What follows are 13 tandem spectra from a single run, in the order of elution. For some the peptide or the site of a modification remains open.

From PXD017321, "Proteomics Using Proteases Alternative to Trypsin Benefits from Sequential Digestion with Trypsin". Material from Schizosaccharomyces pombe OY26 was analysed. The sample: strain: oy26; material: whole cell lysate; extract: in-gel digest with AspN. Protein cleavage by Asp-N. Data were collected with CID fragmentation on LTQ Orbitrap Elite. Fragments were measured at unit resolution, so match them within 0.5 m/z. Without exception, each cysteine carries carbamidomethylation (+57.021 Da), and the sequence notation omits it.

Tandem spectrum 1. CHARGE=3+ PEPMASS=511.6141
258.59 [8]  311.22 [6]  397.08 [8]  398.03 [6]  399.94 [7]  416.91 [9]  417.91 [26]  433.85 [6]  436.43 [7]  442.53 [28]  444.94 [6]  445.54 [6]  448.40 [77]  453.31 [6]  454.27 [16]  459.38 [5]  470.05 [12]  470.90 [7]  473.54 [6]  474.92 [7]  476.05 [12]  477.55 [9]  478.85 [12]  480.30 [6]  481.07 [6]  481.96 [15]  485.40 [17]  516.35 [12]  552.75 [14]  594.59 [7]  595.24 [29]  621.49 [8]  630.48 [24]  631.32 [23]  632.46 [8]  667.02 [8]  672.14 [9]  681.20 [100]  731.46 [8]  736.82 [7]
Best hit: ATTATQKTVDGPSKK (prob. 0.99)
Peak identities: 397.08 (y11³⁺), 448.40 (y13-H2O³⁺), 459.38 (y4), 480.30 (y9²⁺), 516.35 (y5), 595.24 (y11²⁺), 630.48 (y12²⁺), 681.20 (y13²⁺), 731.46 (y14²⁺)

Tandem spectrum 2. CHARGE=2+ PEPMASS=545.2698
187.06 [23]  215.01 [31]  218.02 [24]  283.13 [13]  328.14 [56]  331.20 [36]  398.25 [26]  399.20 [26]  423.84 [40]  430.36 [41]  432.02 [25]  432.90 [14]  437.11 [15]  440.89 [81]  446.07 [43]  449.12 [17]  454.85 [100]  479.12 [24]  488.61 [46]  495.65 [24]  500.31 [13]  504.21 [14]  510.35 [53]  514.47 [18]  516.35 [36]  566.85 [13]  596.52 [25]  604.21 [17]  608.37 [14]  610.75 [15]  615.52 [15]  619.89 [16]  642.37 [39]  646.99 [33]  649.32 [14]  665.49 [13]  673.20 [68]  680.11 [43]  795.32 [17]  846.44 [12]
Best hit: DQHSKQAIY (prob. 0.95)
Peak identities: 398.25 (b7²⁺), 423.84 (y7²⁺), 454.85 (b8²⁺), 795.32 (b7), 846.44 (y7)

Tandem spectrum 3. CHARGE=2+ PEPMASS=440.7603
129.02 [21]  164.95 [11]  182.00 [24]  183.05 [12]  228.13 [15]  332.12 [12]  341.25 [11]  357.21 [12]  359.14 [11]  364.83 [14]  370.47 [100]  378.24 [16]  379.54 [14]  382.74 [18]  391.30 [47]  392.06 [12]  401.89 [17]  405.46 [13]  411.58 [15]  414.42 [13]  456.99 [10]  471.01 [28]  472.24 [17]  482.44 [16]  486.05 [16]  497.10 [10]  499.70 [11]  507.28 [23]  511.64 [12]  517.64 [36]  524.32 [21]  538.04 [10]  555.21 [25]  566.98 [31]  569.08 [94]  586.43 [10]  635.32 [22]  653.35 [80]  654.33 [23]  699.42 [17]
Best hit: VKETKLY (prob. 0.99)
Peak identities: 182.00 (y1), 228.13 (b2), 357.21 (b3), 391.30 (y6²⁺), 507.28 (y4-NH3), 524.32 (y4), 586.43 (b5), 635.32 (y5-H2O), 653.35 (y5), 654.33 (y5+i), 699.42 (b6)

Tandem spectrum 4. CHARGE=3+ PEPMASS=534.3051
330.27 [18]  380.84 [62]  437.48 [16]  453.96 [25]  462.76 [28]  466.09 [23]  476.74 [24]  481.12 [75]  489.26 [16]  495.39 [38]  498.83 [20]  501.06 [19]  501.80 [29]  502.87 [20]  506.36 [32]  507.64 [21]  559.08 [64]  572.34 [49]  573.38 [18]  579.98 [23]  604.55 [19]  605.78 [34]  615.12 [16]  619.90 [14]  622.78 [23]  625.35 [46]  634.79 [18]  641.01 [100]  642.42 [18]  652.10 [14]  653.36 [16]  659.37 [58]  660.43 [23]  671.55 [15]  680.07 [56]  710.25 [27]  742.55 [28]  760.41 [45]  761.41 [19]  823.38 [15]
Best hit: EINKGEGITSGLRKV (prob. 0.99)
Peak identities: 330.27 (y6²⁺), 380.84 (y7²⁺), 437.48 (y8²⁺), 466.09 (y9²⁺), 495.39 (b14³⁺), 506.36 (b10-H2O²⁺), 559.08 (y11²⁺), 572.34 (y5), 573.38 (y5+i), 622.78 (y12²⁺), 642.42 (y6-NH3), 653.36 (b6-H2O), 659.37 (y6), 660.43 (y6+i), 680.07 (y13²⁺), 742.55 (b14²⁺), 760.41 (y7), 761.41 (y7+i)

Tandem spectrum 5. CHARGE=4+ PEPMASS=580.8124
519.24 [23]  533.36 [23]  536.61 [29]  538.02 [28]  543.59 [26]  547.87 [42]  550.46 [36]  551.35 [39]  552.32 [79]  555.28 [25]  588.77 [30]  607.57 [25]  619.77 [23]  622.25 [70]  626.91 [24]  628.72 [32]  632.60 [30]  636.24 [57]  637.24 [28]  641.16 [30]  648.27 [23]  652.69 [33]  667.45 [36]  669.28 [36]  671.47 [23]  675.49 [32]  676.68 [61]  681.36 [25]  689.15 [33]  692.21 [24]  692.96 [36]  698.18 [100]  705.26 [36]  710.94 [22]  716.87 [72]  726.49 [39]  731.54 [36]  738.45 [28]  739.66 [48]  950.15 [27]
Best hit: DNWWLRHHPKVLGMQFKK (prob. 0.90)
Peak identities: 533.36 (y4-NH3), 550.46 (y4), 588.77 (y10²⁺), 622.25 (b9²⁺), 681.36 (y5), 738.45 (y6), 950.15 (b15²⁺)

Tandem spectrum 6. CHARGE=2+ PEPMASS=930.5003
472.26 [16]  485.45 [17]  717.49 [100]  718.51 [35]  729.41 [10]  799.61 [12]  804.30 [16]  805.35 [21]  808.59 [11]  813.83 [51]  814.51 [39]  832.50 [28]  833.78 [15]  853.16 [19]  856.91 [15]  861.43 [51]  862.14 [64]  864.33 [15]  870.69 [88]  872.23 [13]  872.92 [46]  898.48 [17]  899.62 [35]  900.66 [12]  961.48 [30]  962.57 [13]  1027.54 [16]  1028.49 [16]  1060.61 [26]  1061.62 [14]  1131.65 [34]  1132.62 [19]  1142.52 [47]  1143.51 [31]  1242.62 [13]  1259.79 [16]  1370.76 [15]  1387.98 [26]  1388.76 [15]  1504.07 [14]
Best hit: DKLDQQAVEDLRSKIT at M+1 (prob. 0.99)
Peak identities: 472.26 (b4), 717.49 (y6), 718.51 (y6+i), 799.61 (y14-H2O²⁺ or b7), 808.59 (y14²⁺), 832.50 (y7), 870.69 (b15²⁺), 872.92 (y15²⁺), 898.48 (b8), 961.48 (y8), 962.57 (y8+i), 1027.54 (b9), 1060.61 (y9), 1061.62 (y9+i), 1131.65 (y10), 1132.62 (y10+i), 1142.52 (b10), 1143.51 (b10+i), 1242.62 (y11-NH3), 1259.79 (y11), 1370.76 (y12-NH3)

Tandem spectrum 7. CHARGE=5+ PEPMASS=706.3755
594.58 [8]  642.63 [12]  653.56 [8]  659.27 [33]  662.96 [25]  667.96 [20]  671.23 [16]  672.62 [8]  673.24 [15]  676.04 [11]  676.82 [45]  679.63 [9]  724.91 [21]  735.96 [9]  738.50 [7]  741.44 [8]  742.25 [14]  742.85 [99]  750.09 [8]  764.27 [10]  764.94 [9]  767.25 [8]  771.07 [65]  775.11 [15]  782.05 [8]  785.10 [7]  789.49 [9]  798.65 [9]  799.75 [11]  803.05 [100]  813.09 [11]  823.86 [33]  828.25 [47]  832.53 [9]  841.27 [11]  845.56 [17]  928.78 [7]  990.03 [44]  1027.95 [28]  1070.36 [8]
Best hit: DEKKYLREISQCNRTRKSFVELNALQTSI at M+1 (prob. 0.85)
Peak identities: 785.10 (y20³⁺)

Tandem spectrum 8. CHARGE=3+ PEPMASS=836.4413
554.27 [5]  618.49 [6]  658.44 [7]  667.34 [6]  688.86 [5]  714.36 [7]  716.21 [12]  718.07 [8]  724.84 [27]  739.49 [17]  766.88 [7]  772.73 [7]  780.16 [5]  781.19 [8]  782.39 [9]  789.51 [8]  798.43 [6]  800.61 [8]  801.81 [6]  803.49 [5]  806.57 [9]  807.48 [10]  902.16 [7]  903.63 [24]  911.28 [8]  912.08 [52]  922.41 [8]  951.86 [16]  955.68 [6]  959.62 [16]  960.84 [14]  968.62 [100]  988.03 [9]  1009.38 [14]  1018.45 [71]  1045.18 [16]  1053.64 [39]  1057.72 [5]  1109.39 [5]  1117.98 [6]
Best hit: DGTQAVLFNIPDGKTVNRYGVKN(+0.98) (prob. 0.35); else DGTQAVLFNIPDGKTVN(+0.98)RYGVKN (prob. 0.30); else DGTQAVLFN(+0.98)IPDGKTVNRYGVKN (prob. 0.15)
Peak identities for the first candidate: 554.27 (b6-H2O), 724.84 (y13²⁺), 912.08 (y16²⁺), 959.62 (y17-H2O²⁺), 968.62 (y17²⁺), 1018.45 (y18²⁺), 1053.64 (y19²⁺)

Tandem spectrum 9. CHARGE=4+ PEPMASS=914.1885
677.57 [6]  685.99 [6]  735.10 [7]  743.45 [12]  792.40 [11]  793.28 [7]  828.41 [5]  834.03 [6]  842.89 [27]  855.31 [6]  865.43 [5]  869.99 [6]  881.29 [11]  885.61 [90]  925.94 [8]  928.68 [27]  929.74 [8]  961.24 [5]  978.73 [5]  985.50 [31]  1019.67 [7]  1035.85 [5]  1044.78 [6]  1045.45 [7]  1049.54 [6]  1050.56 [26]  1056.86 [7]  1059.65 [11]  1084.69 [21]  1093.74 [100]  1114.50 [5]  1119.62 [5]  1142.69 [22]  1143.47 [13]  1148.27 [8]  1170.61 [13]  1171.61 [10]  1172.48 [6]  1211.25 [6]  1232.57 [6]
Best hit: DPYECYKYIHVSELGNTVGSGIGGMSALRGMYK at M+1 (prob. 0.85)
Peak identities: 735.10 (b11²⁺), 792.40 (y16²⁺), 828.41 (b6), 842.89 (y17²⁺ or b13²⁺), 1035.85 (b17²⁺), 1050.56 (y29³⁺), 1056.86 (y9), 1119.62 (b8), 1142.69 (y23²⁺), 1148.27 (b20-H2O²⁺), 1170.61 (y11), 1171.61 (y11+i), 1211.25 (y24²⁺), 1232.57 (b9)

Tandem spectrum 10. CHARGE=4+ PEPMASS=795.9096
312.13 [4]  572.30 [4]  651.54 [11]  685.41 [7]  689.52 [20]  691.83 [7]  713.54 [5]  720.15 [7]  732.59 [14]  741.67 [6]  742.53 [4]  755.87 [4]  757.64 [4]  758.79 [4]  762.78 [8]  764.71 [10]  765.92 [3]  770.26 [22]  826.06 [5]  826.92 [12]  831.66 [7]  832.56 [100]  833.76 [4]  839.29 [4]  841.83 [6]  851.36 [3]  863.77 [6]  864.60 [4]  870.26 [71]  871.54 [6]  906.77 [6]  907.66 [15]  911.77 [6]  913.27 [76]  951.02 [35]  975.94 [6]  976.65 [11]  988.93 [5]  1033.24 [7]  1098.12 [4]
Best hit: DTLLELWNENPESQKPVGSIDVKTRFY at M+2 (prob. 0.90)
Peak identities: 572.30 (b5), 685.41 (b6), 689.52 (y18³⁺), 762.78 (b13-H2O²⁺ or b13-NH3²⁺), 770.26 (y20³⁺), 832.56 (y21³⁺), 870.26 (y22³⁺), 871.54 (b7), 913.27 (y23³⁺), 951.02 (b25³⁺), 975.94 (y17²⁺), 1033.24 (y18²⁺)

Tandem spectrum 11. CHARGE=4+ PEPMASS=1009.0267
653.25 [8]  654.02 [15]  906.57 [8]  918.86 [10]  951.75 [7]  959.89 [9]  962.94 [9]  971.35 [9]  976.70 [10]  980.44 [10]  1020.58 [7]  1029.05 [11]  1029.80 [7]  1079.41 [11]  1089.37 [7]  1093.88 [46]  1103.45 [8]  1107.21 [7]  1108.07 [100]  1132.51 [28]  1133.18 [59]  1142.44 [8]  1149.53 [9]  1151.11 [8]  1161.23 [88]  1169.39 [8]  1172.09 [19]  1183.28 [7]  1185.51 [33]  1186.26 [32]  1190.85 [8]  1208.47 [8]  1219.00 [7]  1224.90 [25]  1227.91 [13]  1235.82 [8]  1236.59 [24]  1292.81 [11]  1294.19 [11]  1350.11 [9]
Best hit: DTASKYLEQAKVILGQNDPTVISTEKFYNSIKTQSN at M+2 (prob. 0.50)
Peak identities: 980.44 (y17²⁺), 1029.05 (y18²⁺), 1227.91 (b23-H2O²⁺ or y22-NH3²⁺), 1235.82 (b11), 1236.59 (b23²⁺ or y22²⁺), 1292.81 (y23²⁺)

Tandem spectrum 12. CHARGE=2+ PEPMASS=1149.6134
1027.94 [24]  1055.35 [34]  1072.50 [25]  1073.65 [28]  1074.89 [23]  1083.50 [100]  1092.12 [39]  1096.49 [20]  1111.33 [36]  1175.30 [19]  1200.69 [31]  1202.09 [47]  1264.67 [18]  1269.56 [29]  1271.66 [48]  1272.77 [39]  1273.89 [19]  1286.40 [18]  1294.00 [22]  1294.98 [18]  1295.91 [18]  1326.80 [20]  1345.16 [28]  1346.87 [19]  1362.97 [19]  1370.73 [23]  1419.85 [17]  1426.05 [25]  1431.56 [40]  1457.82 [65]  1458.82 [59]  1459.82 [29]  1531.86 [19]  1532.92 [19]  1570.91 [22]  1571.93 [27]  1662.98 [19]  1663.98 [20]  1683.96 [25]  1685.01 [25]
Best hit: DQGVGGVLISVAKGHLMTLCAGL at M+2 (prob. 0.90)
Peak identities: 1072.50 (y10), 1096.49 (b12), 1200.69 (y11), 1264.67 (b14-NH3), 1271.66 (y12), 1272.77 (y12+i), 1370.73 (y13), 1457.82 (y14), 1458.82 (y14+i), 1531.86 (b16), 1532.92 (b16+i), 1570.91 (y15), 1571.93 (y15+i), 1662.98 (b17), 1663.98 (b17+i), 1683.96 (y16), 1685.01 (y16+i)

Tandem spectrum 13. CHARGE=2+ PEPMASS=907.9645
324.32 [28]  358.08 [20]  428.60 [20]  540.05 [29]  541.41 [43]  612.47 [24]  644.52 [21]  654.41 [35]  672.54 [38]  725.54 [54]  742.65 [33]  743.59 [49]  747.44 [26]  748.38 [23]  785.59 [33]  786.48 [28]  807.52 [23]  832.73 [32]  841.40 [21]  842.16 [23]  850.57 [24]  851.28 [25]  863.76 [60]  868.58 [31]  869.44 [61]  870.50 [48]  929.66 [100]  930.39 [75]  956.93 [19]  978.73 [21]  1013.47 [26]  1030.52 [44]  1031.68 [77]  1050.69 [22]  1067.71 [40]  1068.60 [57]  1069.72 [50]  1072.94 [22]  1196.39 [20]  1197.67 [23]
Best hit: DQFNLEPN(+0.98)LALNIEIA (prob. 0.30); else DQFN(+0.98)LEPNLALNIEIA (prob. 0.25); else SNRNFEGRQGAKGRTH (prob. 0.10); else DQ(+0.98)FNLEPNLALNIEIA (prob. 0.05)
Peak identities for the first candidate: 672.54 (y6), 743.59 (y7), 747.44 (b6), 1050.69 (y10-H2O), 1068.60 (y10), 1069.72 (y10+i), 1197.67 (y11)